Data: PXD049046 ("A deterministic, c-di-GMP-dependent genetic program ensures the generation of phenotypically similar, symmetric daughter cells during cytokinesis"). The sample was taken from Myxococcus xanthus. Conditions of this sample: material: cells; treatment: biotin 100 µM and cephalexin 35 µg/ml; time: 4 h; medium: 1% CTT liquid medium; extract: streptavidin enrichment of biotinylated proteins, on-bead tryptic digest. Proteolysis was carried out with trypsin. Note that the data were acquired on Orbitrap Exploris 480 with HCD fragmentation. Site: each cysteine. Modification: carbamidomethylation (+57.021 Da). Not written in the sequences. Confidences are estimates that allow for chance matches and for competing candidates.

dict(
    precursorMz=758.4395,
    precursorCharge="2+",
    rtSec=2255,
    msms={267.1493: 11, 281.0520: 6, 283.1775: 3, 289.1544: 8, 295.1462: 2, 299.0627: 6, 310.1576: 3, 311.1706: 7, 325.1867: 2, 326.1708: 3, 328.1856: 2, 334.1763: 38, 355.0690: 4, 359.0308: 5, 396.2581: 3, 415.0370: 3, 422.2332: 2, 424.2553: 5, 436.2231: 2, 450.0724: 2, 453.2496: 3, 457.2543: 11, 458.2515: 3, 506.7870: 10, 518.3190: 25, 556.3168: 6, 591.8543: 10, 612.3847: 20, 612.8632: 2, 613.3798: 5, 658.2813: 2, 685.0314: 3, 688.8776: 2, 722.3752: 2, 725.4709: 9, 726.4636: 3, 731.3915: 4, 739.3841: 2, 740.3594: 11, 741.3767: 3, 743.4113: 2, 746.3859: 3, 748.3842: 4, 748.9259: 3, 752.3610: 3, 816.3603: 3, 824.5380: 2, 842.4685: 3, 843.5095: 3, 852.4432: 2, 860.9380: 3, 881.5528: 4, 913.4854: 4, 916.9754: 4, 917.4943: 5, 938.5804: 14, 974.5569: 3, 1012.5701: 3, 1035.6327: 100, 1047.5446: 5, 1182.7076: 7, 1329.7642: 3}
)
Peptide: SVFFPGGVLPLAVGR (prob. 0.99)
Modified residues: none
Elemental formula: C73H114N18O17
Calculated monoisotopic mass: 1514.8609 Da
Error: +2.3 ppm
Explained intensity: 59%
Bonds covered: 8 of 14
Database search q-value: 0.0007
Precursor neutral mass: 1514.864 Da
Cleavage: one end was not made by the enzyme
Residues whose order the peaks leave open: S1-V2, P10-R15
Fragment matches: 267.15 internal FF-CO | 295.15 internal FF | 311.17 internal PGGV | 334.18 b3 | 424.26 internal PGGVL | 518.32 y11²⁺ | 591.85 y12²⁺ | 612.38 y6 | 725.47 y7 | 824.54 y8 | 881.55 y9 | 938.58 y10 | 1035.63 y11 | 1182.71 y12 | 1329.76 y13